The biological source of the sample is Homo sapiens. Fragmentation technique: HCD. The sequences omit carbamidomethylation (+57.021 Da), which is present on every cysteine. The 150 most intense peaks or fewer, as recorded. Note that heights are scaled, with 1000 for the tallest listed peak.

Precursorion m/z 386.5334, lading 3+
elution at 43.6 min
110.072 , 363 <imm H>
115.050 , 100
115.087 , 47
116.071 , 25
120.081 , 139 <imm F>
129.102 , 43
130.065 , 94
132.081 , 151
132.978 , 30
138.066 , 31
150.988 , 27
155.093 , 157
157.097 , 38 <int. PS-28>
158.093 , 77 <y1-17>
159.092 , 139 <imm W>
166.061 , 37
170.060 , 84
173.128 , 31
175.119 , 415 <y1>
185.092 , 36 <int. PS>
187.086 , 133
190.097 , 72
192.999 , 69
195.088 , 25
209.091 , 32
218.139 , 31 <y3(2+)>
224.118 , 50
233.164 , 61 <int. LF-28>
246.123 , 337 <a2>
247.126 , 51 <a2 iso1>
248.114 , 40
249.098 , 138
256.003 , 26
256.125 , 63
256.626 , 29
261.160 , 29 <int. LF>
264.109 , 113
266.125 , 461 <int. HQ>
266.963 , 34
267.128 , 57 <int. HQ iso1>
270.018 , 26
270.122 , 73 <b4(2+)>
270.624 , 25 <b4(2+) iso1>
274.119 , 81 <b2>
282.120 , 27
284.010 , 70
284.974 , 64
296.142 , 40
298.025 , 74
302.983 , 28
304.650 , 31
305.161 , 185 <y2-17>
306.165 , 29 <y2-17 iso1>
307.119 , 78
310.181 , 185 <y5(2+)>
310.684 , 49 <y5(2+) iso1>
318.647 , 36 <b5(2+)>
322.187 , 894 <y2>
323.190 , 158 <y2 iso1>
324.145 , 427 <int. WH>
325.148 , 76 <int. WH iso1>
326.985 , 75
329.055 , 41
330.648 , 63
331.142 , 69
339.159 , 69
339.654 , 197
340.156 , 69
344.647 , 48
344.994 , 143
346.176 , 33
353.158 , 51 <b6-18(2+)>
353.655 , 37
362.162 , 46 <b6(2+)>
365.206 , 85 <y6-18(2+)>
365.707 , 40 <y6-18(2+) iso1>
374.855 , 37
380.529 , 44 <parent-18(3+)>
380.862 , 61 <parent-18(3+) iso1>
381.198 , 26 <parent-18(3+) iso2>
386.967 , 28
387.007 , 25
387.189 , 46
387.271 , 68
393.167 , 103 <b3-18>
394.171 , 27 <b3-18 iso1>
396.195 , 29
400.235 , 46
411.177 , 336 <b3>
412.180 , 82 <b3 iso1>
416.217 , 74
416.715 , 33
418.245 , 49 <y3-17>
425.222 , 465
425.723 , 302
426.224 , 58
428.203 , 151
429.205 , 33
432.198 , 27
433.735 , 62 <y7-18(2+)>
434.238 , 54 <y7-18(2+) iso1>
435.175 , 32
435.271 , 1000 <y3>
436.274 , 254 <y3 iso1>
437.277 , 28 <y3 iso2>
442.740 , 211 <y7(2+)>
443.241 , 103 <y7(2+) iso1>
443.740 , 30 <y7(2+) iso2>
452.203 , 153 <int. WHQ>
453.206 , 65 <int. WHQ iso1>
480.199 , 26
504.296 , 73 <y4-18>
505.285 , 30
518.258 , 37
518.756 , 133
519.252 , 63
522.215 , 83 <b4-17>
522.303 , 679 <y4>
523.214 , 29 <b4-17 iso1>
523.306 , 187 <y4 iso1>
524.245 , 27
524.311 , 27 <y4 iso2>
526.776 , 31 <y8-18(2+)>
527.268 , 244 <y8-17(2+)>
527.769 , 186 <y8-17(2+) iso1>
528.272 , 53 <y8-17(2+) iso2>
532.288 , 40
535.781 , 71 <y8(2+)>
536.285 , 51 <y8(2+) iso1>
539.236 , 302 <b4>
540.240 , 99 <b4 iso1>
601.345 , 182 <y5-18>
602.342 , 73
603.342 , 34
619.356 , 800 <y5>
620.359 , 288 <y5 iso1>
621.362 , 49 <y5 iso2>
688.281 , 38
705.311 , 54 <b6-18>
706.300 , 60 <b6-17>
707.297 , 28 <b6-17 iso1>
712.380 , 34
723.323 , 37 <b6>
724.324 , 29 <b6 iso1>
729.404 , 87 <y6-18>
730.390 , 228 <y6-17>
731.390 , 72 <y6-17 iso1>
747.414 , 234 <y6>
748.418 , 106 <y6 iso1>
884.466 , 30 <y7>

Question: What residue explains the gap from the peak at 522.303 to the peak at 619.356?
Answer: Subtraction gives 97.053, which matches the residue mass of proline (P) (97.053).

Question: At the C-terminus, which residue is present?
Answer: Arginine, R.

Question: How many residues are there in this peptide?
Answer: Peptide length = 9 residues.

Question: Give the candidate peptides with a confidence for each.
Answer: SWHQPSLFR (secure)

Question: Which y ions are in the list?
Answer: y1, y2, y3, y4, y5, y6, y7 and y8.